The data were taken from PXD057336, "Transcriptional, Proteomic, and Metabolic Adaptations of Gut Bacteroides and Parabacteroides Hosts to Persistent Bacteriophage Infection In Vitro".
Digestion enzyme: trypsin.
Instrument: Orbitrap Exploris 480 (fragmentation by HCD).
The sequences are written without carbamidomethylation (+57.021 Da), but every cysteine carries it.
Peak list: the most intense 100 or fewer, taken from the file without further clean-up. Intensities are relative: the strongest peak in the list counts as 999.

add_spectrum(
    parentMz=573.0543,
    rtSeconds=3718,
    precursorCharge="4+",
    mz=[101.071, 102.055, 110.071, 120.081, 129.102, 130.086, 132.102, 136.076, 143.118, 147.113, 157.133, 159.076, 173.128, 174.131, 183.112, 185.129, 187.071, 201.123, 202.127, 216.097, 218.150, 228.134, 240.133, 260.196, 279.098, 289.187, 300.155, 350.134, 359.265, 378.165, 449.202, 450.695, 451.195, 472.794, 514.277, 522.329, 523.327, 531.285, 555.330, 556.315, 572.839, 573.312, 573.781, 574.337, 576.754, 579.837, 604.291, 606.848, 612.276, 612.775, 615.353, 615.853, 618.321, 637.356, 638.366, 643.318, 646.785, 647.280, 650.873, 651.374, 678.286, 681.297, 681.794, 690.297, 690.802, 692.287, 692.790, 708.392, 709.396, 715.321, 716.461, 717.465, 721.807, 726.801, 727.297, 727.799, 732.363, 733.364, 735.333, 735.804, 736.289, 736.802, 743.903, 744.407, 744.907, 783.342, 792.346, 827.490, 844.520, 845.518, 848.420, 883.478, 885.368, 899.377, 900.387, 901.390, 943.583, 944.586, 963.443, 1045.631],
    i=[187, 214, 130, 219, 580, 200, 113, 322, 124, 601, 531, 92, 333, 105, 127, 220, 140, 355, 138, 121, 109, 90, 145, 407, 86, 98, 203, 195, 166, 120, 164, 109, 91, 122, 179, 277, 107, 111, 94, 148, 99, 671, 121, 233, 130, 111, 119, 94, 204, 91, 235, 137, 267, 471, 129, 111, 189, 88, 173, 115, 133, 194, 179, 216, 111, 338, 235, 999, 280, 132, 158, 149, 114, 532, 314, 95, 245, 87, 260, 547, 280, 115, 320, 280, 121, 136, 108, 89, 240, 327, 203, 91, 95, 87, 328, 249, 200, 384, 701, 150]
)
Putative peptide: IRIDKNSIFAAAADANSNQAAK, 99%
Modifications: none; Formula: C97H161N31O33; Calculated mass: 2288.1873 Da; Precursor mass error: +0.3 ppm; Bonds covered: 10 of 21; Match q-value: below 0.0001; Organism: Bacteroides intestinalis; Observed mass: 2288.188 Da
Peak labels: 147.11 is y1, 129.10 is y1-H2O, 201.12 is y2-NH3, 743.90 is b14++, 744.41 is b14++ 13C, 618.32 is y6, 732.36 is y7, 615.35 is b11++, 120.08 is F immonium, 130.09 is y1-NH3, 101.07 is Q immonium, 650.87 is b12++, 615.85 is b11++ 13C, 744.91 is b14++ 13C2, 651.37 is b12++ 13C, 531.29 is y5, 579.84 is b10++, 218.15 is y2, 289.19 is y3, 733.36 is y7 13C
Likely interfering peptide: KQWAEENEHACSLADYVIK (4+, m/z 573.52): 260.20 is y2, 359.27 is y3, 514.28 is b4, 522.33 is y4, 637.36 is y5, 643.32 is b5, 708.39 is y6